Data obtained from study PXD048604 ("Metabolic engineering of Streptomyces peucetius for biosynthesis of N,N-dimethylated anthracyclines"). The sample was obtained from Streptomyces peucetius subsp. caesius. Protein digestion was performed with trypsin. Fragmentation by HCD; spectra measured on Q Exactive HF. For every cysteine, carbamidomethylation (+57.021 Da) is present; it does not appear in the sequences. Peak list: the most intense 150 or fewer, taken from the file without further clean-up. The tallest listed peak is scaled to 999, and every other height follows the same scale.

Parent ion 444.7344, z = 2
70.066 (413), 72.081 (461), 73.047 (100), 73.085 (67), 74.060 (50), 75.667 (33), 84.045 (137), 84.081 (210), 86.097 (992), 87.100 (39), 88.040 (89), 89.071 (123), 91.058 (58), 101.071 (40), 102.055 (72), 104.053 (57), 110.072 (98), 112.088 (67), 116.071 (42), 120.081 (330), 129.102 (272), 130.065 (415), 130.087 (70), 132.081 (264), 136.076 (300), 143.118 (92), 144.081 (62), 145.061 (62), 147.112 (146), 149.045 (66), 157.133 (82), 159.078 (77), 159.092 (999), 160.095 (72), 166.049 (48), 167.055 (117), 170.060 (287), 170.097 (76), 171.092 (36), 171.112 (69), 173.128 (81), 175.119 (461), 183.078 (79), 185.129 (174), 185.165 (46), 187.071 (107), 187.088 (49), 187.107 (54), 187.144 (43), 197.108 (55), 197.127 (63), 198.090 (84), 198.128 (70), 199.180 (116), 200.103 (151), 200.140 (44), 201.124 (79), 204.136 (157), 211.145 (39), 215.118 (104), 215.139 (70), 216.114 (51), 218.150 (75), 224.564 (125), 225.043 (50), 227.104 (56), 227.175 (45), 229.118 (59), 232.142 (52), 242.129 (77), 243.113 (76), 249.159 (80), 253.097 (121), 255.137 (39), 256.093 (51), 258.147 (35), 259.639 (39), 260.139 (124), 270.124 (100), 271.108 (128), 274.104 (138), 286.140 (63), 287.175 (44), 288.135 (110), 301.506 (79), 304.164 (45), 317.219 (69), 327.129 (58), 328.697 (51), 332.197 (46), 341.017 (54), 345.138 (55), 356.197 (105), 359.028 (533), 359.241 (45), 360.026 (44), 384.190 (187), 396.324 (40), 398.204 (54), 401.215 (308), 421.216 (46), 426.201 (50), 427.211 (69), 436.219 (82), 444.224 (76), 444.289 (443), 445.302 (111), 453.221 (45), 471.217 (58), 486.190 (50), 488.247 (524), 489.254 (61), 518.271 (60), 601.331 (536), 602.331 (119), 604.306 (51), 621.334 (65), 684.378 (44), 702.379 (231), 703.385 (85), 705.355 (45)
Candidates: {"WTLSPER": "firm, 99%"}
Modifications: none | Chemical formula: C40H61N11O12 | Precursor mass error: +4.6 ppm | Explained intensity: 38% | Bonds covered: 6 of 6 | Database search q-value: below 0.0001 | Neutral mass: 887.454 Da
Fragment assignments: 70.066 is P immonium | 74.060 is T immonium | 84.045 is E-H2O immonium | 86.097 is L/I immonium | 87.100 is L/I immonium iso1 | 102.055 is E immonium | 112.088 is R-NH3 immonium | 159.092 is W immonium | 160.095 is W immonium iso1 | 175.119 is y1 | 260.139 is a2 | 270.124 is b2-H2O | 288.135 is b2 | 304.164 is y2 | 384.190 is y3-NH3 | 401.215 is b3 | 436.219 is precursor-NH3++ | 471.217 is y4-NH3 | 488.247 is b4 | 489.254 is b4 iso1 | 601.331 is y5 | 602.331 is y5 iso1 | 702.379 is y6 | 703.385 is y6 iso1